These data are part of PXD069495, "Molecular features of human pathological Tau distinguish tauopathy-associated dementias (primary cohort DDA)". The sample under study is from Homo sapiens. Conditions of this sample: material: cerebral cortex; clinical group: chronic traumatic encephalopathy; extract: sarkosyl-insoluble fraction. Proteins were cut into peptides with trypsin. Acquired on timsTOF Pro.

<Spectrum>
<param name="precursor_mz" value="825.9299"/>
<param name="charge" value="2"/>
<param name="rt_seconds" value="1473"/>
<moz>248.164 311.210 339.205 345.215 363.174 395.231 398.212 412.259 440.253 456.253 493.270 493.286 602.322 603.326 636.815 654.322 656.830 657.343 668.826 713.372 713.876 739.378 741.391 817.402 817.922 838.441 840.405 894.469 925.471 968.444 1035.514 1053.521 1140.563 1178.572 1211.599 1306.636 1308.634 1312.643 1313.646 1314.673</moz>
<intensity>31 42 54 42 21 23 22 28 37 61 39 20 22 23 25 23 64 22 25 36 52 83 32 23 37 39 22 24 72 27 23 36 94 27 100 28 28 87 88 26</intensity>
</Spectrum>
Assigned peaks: 248.164 y2; 345.215 y3; 602.322 y5; 739.378 y6; 838.441 y7; 925.471 y8; 1053.521 y9; 1140.563 y10; 1211.599 y11; 1312.643 y12; 656.830 y12++; 713.372 y13++; 339.205 b4; 440.253 b5; 1178.572 b12; 1306.636 b13; 456.253 y4-NH3; 1035.514 y9-H2O; 493.270 b6-H2O; 894.469 b10-H2O; 311.210 a4; 412.259 a5; 817.402 parent-NH3++; 713.876 y13++ isotope; 1313.646 y12 isotope
Match: GPALTASQSVHEQPTK
Assignment confidence: 99%
Theoretical neutral mass: 1649.8373 Da
Explained intensity: 77%
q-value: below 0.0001
Measured neutral mass: 1649.845 Da
Residues the ladder does not order: G1-A3, T15-K16